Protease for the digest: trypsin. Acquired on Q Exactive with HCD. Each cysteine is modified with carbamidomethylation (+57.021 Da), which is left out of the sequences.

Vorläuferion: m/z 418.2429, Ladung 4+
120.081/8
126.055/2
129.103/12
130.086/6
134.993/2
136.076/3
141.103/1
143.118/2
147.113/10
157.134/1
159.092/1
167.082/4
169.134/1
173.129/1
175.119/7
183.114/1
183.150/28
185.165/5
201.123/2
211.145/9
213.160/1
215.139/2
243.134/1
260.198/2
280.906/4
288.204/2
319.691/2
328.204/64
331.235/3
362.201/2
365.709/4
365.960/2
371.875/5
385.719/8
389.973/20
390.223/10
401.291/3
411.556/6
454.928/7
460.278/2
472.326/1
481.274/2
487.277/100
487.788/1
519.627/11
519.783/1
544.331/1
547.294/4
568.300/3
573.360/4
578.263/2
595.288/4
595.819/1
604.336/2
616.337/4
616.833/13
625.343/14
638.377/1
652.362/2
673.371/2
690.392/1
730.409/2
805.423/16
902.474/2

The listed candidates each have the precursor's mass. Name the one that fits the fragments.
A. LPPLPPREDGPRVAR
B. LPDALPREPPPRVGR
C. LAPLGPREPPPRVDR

Choice A (LPPLPPREDGPRVAR).

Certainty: near certain
Identified fragments: y1 175.119, a2 183.150, b2 211.145, y6-NH3++ 319.691, y6++ 328.204, y13++++ 365.709, y13++++ isotope 365.960, y7++ 385.719, y14++++ 389.973, y14++++ isotope 390.223, y12+++ 454.928, y13+++ 487.277, y14+++ 519.627, y10-NH3++ 568.300, internal PPRED 595.288, y11-H2O++ 616.337, y11-NH3++ 616.833, y11++ 625.343, y6-NH3 638.377, y12-NH3++ 673.371, internal PLPPRE 690.392, y13++ 730.409